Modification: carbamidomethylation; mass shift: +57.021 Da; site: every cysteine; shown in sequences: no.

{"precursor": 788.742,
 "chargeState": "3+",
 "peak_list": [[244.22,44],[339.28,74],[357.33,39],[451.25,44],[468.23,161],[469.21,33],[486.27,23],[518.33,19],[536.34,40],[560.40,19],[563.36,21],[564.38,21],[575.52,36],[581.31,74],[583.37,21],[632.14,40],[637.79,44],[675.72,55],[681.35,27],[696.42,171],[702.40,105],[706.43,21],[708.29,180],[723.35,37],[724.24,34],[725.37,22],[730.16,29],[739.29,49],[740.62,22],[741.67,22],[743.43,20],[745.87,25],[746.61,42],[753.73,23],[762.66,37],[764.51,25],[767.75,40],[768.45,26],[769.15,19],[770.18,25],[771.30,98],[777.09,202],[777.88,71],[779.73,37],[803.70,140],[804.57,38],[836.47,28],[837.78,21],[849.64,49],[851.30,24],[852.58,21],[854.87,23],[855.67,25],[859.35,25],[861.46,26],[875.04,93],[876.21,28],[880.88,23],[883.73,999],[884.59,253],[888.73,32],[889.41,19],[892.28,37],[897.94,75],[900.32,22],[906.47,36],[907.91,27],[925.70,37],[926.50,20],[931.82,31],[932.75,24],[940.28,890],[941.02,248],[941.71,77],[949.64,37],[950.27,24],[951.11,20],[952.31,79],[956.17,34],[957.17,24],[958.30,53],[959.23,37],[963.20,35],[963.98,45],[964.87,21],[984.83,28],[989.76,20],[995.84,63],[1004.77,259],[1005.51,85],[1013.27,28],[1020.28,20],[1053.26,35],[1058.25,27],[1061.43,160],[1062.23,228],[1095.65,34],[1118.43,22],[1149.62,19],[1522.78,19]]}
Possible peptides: {"ELNELCDEVISLLDNHLLPK": 0.99}
Modifications: only the fixed ones | Intensity explained: 45% | Backbone bonds with an ion: 7 of 19 | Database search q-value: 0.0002 | Order not fixed by the main ion series: E1-E4, D7-I10, S11-L12, D14-L18, P19-K20
Explained peaks: {"y2": 244.22, "y7": 836.47, "y8": 949.64, "y10": 1149.62, "y10++": 575.52, "y14++": 803.70, "y15++": 883.73, "y16++": 940.28, "b4": 486.27, "b4-H2O": 468.23, "b5-H2O": 581.31, "y18-H2O+++ or y18-NH3+++": 702.40, "b12++ or y18+++": 708.29, "y17++ or b17++": 1004.77, "b18++ or y18++": 1061.43}

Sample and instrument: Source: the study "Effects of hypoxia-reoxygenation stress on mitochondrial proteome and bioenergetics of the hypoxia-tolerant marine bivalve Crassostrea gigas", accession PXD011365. Organism of origin: Magallana gigas. Recorded for this sample: material: gill mitochondria; extract: phosphoprotein-enriched mitochondrial proteins. Enzyme: trypsin. Expect fragment mass errors of up to 0.5 m/z.